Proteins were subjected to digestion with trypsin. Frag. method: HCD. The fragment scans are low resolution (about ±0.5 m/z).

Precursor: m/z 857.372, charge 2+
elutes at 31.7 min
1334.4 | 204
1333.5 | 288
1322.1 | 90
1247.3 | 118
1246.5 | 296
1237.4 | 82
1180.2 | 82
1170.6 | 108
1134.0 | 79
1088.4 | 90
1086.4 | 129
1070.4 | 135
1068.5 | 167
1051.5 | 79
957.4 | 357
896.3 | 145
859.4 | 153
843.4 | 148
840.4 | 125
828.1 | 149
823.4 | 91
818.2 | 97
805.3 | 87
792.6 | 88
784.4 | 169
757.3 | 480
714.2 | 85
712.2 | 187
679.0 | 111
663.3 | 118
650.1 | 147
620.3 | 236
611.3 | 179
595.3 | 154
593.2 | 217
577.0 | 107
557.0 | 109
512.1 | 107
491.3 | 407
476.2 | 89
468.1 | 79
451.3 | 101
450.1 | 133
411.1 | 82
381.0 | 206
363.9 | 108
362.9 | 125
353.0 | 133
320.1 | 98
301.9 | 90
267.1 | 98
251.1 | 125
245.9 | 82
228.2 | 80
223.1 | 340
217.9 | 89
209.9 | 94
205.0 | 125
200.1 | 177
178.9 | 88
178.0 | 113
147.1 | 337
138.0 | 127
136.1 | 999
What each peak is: y1 +K 147.1, y2 +V 245.9, y5 +GST 491.3, y6 +E 620.3, y9 +VTH 957.4, y10 +E 1086.4, y11 +C[+57.0215] 1246.5, y12 +S 1333.5, y14++ +SY 792.6, b2 +[+43.0058]-SS 217.9, b3 +Y 381.0, b4 +S 468.1, y2-H2O 228.2, y8-H2O 840.4, y10-H2O 1068.5, b2-H2O 200.1, b3-H2O 362.9, b4-H2O 450.1, a3 353.0, y7 or b6 757.3, immonium Y 136.1, y11 M+1 1247.3, y12 M+1 1334.4
Rank 1: [+43.0058]-SSYSC[+57.0215]EVTHEGSTVK (highly likely)
Modified residues: carbamylation on the N-terminus and carbamidomethylation on C5
Theoretical neutral mass: 1712.7312 Da
Share of listed intensity explained: 52%
Bond coverage: 10 of 14
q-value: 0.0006
Neutral mass: 1712.729 Da
Order taken from the database: V7-H9, G11-T13